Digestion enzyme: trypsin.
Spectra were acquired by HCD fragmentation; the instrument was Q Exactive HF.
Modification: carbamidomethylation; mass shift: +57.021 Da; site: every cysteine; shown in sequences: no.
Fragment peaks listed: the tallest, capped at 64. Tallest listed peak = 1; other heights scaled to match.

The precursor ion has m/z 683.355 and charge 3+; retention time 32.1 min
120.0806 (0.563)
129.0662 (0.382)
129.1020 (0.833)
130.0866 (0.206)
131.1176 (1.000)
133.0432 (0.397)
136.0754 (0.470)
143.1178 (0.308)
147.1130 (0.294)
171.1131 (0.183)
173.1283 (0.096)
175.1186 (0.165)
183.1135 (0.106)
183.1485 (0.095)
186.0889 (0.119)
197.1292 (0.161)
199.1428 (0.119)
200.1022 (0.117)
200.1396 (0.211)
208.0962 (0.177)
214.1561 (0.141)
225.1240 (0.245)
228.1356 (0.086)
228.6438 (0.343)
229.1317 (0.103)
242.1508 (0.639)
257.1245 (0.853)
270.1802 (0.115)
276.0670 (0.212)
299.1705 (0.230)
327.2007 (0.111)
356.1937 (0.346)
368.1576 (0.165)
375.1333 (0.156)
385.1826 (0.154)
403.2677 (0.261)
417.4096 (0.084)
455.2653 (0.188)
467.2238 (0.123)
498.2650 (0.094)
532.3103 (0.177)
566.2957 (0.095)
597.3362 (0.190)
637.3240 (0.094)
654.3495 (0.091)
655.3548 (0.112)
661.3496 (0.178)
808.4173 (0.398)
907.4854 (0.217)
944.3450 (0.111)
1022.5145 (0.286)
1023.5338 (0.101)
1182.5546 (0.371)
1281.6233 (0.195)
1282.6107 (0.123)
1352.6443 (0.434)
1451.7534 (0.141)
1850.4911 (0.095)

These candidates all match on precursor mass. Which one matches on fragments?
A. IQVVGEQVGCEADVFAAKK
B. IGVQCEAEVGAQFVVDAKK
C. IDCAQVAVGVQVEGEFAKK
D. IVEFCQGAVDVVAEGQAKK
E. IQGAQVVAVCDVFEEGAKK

IQGAQVVAVCDVFEEGAKK, listed as E.

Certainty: 99%
Peak identities:
immonium F	120.08
y1-H2O+	129.10
y1-NH3+	130.09
immonium C(cam)	133.04
y1+	147.11
a2+	214.16
b2-NH3+	225.12
b2+	242.15
int. QGA	257.12
int. VVA	270.18
b3+	299.17
int. QVV	327.20
int. GAQV	356.19
int. VCD	375.13
int. QGAQ	385.18
y4+	403.27
b5+	498.27
y5+	532.31
b6+	597.34
y6+	661.35
y7+	808.42
y8+	907.49
y9+	1022.51
y10+	1182.55
y11+	1281.62
y12+	1352.64